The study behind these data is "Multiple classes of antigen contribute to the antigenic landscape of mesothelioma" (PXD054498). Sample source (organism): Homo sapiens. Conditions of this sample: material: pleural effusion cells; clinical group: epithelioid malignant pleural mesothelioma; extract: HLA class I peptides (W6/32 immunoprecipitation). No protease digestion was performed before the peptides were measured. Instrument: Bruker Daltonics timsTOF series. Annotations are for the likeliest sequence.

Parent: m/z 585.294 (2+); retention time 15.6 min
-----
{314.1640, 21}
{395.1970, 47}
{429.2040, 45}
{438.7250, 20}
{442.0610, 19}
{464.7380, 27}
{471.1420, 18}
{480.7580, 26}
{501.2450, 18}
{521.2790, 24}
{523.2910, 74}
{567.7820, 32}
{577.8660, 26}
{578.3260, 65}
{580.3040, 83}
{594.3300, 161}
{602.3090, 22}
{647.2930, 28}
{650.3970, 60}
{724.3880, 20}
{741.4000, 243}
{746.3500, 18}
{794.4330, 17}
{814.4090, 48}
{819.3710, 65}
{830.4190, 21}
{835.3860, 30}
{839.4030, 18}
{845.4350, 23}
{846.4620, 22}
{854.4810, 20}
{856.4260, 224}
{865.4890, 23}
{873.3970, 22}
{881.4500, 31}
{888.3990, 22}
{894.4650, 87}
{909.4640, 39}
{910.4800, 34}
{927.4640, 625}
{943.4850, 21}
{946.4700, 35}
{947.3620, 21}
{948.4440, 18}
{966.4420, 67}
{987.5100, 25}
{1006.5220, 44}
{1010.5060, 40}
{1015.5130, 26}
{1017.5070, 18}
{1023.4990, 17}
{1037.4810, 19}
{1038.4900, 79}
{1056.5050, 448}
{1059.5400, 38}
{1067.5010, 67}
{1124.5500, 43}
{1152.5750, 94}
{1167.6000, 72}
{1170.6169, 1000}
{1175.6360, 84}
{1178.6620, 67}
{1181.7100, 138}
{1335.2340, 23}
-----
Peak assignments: y3 +RGY = 395.1970; y4 +K = 523.2910; y5 +A = 594.3300; y6 +F = 741.4000; y7 +D = 856.4260; y8 +A = 927.4640; y9 +E = 1056.5050; b3 +LEA = 314.1640; b4 +D = 429.2040; b6 +FA = 647.2930; y6-NH3 = 724.3880; y7-NH3 = 839.4030; y8-H2O = 909.4640; y9-H2O = 1038.4900; y8-H2O isotope = 910.4800
Ranked matches:
  LEADFAKRGY, 99%
PTMs: none; Molecular formula: C53H80N14O16; Theoretical neutral mass: 1168.5877 Da; Backbone bonds with an ion: 7 of 9; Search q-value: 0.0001; Protein: Proteasome subunit beta type-7 (PSMB7, Q99436); Location: 25-34; Species: Homo sapiens